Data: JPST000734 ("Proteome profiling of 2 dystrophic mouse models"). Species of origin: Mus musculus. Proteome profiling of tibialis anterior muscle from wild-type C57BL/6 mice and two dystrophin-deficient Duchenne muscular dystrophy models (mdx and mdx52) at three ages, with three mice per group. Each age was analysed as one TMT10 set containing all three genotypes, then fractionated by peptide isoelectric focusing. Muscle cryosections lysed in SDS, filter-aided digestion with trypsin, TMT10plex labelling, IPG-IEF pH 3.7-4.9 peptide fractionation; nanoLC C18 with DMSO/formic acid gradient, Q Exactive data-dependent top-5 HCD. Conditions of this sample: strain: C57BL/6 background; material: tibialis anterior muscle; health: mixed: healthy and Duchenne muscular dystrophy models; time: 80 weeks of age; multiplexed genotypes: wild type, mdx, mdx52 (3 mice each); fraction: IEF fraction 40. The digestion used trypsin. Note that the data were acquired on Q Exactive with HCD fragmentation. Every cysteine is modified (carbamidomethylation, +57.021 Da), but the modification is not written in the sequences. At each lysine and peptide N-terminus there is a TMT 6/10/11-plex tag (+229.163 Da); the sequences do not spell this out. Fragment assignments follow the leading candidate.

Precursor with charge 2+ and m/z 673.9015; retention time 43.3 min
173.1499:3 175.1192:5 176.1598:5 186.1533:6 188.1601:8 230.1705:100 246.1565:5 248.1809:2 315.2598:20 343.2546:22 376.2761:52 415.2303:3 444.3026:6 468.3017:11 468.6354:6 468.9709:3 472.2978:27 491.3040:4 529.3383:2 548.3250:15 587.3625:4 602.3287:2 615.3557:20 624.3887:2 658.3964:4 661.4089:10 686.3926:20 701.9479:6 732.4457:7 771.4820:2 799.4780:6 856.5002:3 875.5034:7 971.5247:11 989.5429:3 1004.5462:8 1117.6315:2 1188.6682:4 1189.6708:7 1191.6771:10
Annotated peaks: y1+ at 376.2761; y2+ at 491.3040; y3+ at 548.3250; y4+ at 661.4089; y5+ at 732.4457; y6+ at 875.5034; y7+ at 1004.5462; b1+ at 343.2546; b2+ at 472.2978; b3+ at 615.3557; b4+ at 686.3926; b5+ at 799.4780; b6+ at 856.5002; b7+ at 971.5247; a1+ at 315.2598; a2+ at 444.3026; a3+ at 587.3625; a4+ at 658.3964; a5+ at 771.4820; whole tag at 230.1705
Best match: IEE(me)ALGDK - good
Calculated monoisotopic mass: 1345.7859 Da
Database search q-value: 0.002
Protein match: Beta-enolase (Eno3, P21550)
Position in protein: 413-420
Precursor neutral mass: 1345.788 Da
Order not shown by the fragments: none